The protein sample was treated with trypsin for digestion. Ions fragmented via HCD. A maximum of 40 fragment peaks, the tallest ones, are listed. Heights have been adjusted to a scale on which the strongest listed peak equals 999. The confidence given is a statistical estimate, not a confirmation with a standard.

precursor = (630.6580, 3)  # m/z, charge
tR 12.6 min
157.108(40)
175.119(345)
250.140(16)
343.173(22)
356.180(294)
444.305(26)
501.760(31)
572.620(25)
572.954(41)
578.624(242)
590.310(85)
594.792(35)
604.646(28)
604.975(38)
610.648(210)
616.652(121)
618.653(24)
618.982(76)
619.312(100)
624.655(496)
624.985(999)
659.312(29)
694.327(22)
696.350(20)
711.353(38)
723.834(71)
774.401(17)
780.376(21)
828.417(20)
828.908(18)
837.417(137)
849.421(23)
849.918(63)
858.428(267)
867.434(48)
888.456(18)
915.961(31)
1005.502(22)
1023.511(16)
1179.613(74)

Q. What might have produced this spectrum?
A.
1. RGERPDYKGEEELRR: 0.99

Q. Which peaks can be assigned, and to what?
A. y_1-H2O = 157.108 | y_1 = 175.119 | b_4++ = 250.140 | b_3 = 343.173 | b_6++ = 356.180 | y_3 = 444.305 | b_8++ = 501.760 | y_14+++ = 578.624 | y_9++ = 590.310 | b_10++ = 594.792 | precursor-H2O+++ = 624.655 | precursor-NH3+++ = 624.985 | b_11++ = 659.312 | b_6-NH3 = 694.327 | y_11++ = 696.350 | b_6 = 711.353 | b_12++ = 723.834 | y_12++ = 774.401 | b_13++ = 780.376 | b_14-H2O++ = 849.421 | b_14-NH3++ = 849.918 | b_14++ = 858.428 | y_14++ = 867.434 | y_7 = 888.456 | y_9 = 1179.613